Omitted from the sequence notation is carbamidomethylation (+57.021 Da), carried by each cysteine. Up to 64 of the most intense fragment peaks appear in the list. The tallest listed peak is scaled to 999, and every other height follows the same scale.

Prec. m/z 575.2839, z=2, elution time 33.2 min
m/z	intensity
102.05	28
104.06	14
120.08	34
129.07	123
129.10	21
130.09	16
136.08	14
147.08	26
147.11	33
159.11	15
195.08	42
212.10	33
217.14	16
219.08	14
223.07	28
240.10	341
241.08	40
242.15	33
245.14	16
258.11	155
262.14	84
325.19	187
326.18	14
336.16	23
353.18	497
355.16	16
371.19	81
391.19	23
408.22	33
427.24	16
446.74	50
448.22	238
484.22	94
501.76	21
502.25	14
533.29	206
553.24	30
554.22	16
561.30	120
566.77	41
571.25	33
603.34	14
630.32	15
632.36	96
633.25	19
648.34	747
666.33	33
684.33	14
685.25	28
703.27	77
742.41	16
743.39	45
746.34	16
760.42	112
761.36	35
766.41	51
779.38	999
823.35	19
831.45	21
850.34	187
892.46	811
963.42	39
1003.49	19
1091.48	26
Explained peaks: 147.11 (y1), 262.14 (y2), 448.22 (y3), 561.30 (y4), 648.34 (y5), 779.38 (y6), 892.46 (y7), 446.74 (y7^2), 258.11 (b2), 371.19 (b3), 129.10 (y1-H2O), 130.09 (y1-NH3), 630.32 (y5-H2O), 761.36 (y6-H2O), 1003.49 (y8-NH3), 501.76 (y8-H2O^2), 502.25 (y8-NH3^2), 240.10 (b2-H2O), 241.08 (b2-NH3), 353.18 (b3-H2O), 484.22 (b4-H2O), 571.25 (b5-H2O), 684.33 (b6-H2O), 102.05 (a1), 566.77 (p-NH3^2), 242.15 (internal QI)
Top candidate: EQIMSIWDK [0.99]
Modified residues: none
Chemical formula: C51H80N12O16S
Calculated monoisotopic mass: 1148.5536 Da
Precursor mass error: -0.3 ppm
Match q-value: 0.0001
Source protein: fructokinase (CEY00_Acc24911, A0A2R6PX13)
Species: Actinidia chinensis
Measured neutral mass: 1148.553 Da
Residues whose order the peaks leave open: E1-Q2

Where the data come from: organism=Actinidia chinensis. The sample: material: extracellular vesicles from pollen; treatment: germinated pollen; medium: germination medium (10% sucrose, boric acid, calcium nitrate). The sample was digested using trypsin. The mass spectrometer used for acquisition was TripleTOF 6600.